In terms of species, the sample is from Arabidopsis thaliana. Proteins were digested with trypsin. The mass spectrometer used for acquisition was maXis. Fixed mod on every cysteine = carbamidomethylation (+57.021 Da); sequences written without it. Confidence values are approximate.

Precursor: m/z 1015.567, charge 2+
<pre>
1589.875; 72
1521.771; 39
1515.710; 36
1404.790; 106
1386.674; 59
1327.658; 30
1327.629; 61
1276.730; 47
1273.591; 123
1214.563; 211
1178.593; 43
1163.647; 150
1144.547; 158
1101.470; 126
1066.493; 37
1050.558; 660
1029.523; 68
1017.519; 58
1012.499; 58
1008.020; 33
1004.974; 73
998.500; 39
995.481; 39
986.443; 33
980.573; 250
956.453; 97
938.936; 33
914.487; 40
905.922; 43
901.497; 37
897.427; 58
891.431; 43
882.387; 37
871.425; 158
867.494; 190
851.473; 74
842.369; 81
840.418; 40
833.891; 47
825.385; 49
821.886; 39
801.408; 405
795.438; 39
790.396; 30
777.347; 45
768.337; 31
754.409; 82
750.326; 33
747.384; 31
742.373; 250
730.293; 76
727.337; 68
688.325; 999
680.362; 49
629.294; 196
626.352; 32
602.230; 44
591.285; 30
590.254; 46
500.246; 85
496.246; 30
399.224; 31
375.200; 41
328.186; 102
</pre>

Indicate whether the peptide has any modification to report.
No modification to report.

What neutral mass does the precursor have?
2029.119 Da, the result of (m/z minus 1.00728) times 2.

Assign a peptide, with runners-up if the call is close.
DLVLGQGALIPLLSQLNEH
How sure: 0.99

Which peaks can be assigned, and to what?
y9 1050.558
b10 980.573
b9 867.494
y10 1163.647
y13 1404.790
b3 328.186
b8 754.409
y15 1589.875
y6 727.337
y11 1276.730
y7 840.418
y15^2 795.438
b6 626.352

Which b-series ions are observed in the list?
b3, b6, b8, b9 and b10.

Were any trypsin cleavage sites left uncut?
None were missed.

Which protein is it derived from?
Importin subunit alpha-2 (IMPA2, F4JL11), residues 199 to 217; the same sequence is also encoded elsewhere (other genes: 2).

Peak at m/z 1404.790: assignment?
At m/z 1404.790: y13, corresponding to the last 13 residues (GALIPLLSQLNEH), charge 1+.